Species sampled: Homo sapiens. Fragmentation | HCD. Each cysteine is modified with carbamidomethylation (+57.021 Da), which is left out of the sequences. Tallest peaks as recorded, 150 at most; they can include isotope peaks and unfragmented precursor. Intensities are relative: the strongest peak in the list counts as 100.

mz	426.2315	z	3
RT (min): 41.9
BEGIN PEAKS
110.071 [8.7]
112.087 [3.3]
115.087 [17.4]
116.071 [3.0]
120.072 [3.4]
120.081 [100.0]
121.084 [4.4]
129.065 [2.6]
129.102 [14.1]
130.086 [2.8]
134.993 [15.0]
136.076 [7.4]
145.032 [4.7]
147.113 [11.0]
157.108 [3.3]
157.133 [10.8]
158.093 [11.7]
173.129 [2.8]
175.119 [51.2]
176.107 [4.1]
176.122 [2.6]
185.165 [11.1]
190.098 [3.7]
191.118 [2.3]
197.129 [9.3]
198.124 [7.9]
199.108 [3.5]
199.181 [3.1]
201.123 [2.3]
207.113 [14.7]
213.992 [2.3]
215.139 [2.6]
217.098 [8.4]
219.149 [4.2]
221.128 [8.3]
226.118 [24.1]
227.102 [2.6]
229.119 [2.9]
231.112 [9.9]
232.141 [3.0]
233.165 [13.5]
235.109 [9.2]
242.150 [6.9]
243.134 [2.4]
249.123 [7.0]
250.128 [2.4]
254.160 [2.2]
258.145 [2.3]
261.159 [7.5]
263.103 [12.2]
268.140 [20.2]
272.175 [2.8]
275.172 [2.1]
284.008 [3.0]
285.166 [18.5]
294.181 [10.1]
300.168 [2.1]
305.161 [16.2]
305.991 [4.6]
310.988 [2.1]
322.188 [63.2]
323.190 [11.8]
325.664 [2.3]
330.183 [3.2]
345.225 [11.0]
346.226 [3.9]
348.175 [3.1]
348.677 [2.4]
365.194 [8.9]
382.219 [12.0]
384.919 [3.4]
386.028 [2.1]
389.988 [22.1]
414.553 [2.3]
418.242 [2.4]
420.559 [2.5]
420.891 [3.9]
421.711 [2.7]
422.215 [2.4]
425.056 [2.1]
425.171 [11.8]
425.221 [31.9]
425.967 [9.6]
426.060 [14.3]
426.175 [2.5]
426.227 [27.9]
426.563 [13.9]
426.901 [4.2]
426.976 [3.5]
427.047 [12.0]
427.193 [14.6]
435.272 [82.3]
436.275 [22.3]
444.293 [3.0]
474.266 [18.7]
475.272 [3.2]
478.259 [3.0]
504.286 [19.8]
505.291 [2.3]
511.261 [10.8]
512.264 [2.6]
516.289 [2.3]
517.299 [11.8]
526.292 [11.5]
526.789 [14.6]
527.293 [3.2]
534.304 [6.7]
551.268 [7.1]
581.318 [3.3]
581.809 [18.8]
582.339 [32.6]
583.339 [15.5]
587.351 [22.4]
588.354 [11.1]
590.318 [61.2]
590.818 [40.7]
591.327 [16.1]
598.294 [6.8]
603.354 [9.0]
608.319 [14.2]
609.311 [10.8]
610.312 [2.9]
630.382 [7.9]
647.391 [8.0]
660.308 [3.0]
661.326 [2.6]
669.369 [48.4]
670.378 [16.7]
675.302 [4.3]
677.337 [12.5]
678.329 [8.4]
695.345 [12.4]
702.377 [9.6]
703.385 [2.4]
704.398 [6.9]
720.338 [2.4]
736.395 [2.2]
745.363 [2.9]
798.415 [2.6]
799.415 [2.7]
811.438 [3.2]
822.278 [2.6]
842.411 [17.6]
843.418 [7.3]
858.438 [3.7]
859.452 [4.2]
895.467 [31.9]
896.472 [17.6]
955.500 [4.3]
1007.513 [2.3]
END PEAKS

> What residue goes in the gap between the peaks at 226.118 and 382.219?
The match is arginine (R): gap 156.101, residue mass 156.101.

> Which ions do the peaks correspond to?
175.119 [y1], 322.188 [y2], 435.272 [y3], 582.339 [y4], 669.369 [y5], 798.415 [y6], 895.467 [y7], 526.292 [y8^2], 590.318 [y9^2], 226.118 [b2], 382.219 [b3], 608.319 [b5], 695.345 [b6], 348.175 [b6^2], 842.411 [b7], 421.711 [b7^2], 955.500 [b8], 478.259 [b8^2], 157.108 [y1-18], 158.093 [y1-17], 305.161 [y2-17], 418.242 [y3-17], 581.318 [y9-18^2], 581.809 [y9-17^2], 365.194 [b3-17], 677.337 [b6-18], 678.329 [b6-17], 198.124 [a2], 420.559 [prec-17^3], 199.108 [int PE-28], 207.113 [int SF-28], 217.098 [int SF-18], 227.102 [int PE], 233.165 [int FL-28], 235.109 [int SF], 254.160 [int RP], 261.159 [int FL], 285.166 [int QR], 511.261 [int QRPE], 112.087 [immonium R-17], 120.081 [immonium F], 121.084 [immonium F iso1], 176.122 [y1 iso1], 323.190 [y2 iso1], 348.677 [b6^2 iso1], 422.215 [b7^2 iso1], 436.275 [y3 iso1], 512.264 [int QRPE iso1], 583.339 [y4 iso1], 590.818 [y9^2 iso1], 670.378 [y5 iso1], 799.415 [y6 iso1], 843.418 [b7 iso1], 896.472 [y7 iso1]

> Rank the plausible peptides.
PQRPESFLFR
Estimated probability: 99%